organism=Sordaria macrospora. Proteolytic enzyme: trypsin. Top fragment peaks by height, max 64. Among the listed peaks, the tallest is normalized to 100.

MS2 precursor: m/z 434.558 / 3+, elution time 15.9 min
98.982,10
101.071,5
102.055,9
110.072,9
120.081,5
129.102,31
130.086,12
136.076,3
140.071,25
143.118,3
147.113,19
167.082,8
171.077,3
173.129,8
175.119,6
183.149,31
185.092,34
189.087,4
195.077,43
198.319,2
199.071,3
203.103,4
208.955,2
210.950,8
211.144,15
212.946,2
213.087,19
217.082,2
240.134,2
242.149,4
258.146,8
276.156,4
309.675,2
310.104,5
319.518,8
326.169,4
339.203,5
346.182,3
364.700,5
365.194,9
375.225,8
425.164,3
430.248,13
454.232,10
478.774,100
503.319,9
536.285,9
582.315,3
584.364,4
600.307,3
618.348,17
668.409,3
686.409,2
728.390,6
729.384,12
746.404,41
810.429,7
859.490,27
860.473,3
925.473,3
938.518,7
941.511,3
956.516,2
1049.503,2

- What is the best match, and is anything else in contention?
  ETDPLQDKVEK
ID confidence: 0.99
Alternative assignments: -

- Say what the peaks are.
  147.113,y1
276.156,y2
375.225,y3
503.319,y4
618.348,y5
309.675,y5++
746.404,y6
859.490,y7
430.248,y7++
478.774,y8++
319.518,y8+++
536.285,y9++
129.102,y1-H2O
130.086,y1-NH3
258.146,y2-H2O
728.390,y6-H2O
729.384,y6-NH3
364.700,y6-H2O++
365.194,y6-NH3++
938.518,y8-H2O
213.087,b2-H2O
425.164,b4-H2O
102.055,a1
203.103,a2
183.149,int PL-CO
189.087,int TD-CO
199.071,int TD-H2O
211.144,int PL
217.082,int TD
242.149,int LQ
326.169,int DPL
339.203,int PLQ
454.232,int DPLQ
101.071,imm. Q